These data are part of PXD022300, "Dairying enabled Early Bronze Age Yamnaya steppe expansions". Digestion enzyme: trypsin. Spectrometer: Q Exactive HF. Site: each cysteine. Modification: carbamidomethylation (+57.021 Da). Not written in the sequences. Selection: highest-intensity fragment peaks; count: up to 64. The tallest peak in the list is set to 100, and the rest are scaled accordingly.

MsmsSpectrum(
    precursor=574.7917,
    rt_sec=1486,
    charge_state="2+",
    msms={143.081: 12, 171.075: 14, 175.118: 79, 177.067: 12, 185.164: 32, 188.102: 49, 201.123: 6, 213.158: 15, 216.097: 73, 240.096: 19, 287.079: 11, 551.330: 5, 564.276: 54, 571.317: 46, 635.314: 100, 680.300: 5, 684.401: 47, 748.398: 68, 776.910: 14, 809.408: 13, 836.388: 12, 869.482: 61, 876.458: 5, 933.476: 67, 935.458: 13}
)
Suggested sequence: NTGQLAEM(+15.99)IR
Posterior probability: 99%
Runners-up: none
PTMs: oxidation on M8 | Explained intensity: 78% | Bond coverage: 6 of 9 | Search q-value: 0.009 | Precursor neutral mass: 1147.569 Da
Peak labels: 175.118: y1, 564.276: y4, 635.314: y5, 748.398: y6, 876.458: y7, 933.476: y8, 216.097: b2, 571.317: y5-CH4SO, 684.401: y6-CH4SO, 869.482: y8-CH4SO, 188.102: a2